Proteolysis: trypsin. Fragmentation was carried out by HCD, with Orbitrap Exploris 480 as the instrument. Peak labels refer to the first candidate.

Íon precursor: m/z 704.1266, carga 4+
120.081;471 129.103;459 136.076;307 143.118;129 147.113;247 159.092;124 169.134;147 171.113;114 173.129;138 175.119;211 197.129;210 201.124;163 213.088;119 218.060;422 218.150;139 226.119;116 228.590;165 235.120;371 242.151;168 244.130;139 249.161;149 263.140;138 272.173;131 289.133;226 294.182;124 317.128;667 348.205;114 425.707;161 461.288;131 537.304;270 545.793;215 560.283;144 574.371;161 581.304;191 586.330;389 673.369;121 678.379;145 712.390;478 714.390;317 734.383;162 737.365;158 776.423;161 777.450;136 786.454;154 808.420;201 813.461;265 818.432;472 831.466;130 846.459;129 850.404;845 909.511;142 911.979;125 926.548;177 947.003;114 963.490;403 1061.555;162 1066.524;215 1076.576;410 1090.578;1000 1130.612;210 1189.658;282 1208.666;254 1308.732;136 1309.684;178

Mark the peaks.
175.119 (y1 +R) | 581.304 (y5) | 850.404 (y8 +PGD) | 425.707 (y8^2) | 963.490 (y9 +L) | 1076.576 (y10 +L) | 1189.658 (y11 +L) | 712.390 (y13^2 +PH) | 818.432 (y15^2 +PD) | 947.003 (y18^2 +ASV) | 1090.578 (y21^2 +SSL) | 244.130 (b2 +DK) | 537.304 (b5 +PPV) | 808.420 (b8 +PSS) | 586.330 (y11-18^2) | 1309.684 (y12-17) | 226.119 (b2-18) | 1061.555 (b11-18) | 169.134 (internal PV-28) | 173.129 (internal SL-28) | 197.129 (internal PV) | 201.124 (internal SL) | 213.088 (internal PD) | 235.120 (internal PH) | 294.182 (internal PPV) | 348.205 (internal PHL) | 461.288 (internal PHLL) | 560.283 (internal PDPHL) | 574.371 (internal PHLLL) | 673.369 (internal PDPHLL) | 120.081 (F immonium)

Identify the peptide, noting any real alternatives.
DKPPVPSSLASVPDPHLLLPGDFSATR
Confidence: almost certain

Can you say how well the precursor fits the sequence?
The m/z should be 704.1263 in theory, so the error is +0.5 ppm.

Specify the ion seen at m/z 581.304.
The ion y5 accounts for m/z 581.304: the last 5 residues (FSATR), charge 1+.

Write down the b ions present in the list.
b2, b5 and b8.

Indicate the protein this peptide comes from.
Protein SFI1 homolog (SFI1, A8K8P3), residues 1110 to 1136.